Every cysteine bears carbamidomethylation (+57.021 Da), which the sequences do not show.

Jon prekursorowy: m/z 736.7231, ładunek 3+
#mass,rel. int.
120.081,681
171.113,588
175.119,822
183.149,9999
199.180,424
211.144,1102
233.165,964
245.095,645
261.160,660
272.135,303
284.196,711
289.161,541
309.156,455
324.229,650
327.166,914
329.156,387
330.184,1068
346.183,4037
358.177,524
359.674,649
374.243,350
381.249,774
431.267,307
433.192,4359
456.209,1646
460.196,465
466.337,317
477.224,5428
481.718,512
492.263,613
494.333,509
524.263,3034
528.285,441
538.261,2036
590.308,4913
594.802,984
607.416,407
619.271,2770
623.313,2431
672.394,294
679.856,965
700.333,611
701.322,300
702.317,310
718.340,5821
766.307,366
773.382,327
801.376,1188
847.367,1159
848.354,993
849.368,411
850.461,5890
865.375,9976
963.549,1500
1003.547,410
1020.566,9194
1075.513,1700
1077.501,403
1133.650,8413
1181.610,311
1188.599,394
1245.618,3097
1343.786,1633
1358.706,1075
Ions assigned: 175.12 y1 +R, 289.16 y2 +N, 346.18 y3 +G, 477.22 y4 +M, 590.31 y5 +L, 850.46 y7 +IF, 963.55 y8 +L, 1020.57 y9 +G, 1133.65 y10 +L, 1343.79 y12 +PI, 672.39 y12++, 327.17 b3 +PTQ, 456.21 b4 +E, 619.27 b5 +Y, 718.34 b6 +V, 865.38 b7 +M[+15.9949], 1075.51 b9 +PI, 1188.60 b10 +L, 1245.62 b11 +G, 1358.71 b12 +L, 272.14 y2-NH3, 329.16 y3-NH3, 460.20 y4-NH3, 1003.55 y9-NH3, 309.16 b3-H2O, 700.33 b6-H2O, 801.38 b7-CH4SO, 847.37 b7-H2O, 848.35 b7-NH3, 171.11 a2, 183.15 PI-CO internal, 211.14 PI internal, 233.17 IF-CO internal, 245.10 M[+15.9949]P internal, 261.16 IF internal, 284.20 ILG internal, 324.23 PIL internal, 358.18 M[+15.9949]PI internal, 374.24 LIF internal, 381.25 PILG internal, 431.27 GLIF internal, 494.33 PILGL internal, 607.42 PILGLI internal, 120.08 imm. F
Proposed peptides:
1. PTQEYVM[+15.9949]PILGLIFLMGNR (99%)
Molecular formula: C101H162N24O27S2 | Theoretical neutral mass: 2207.1483 Da | Cleavages seen: 14 of 18 | From protein: Melanoma-associated antigen E2 (MAGEE2, Q8TD90)

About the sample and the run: organism=Homo sapiens. Cleavage enzyme: trypsin. The data were collected using HCD fragmentation.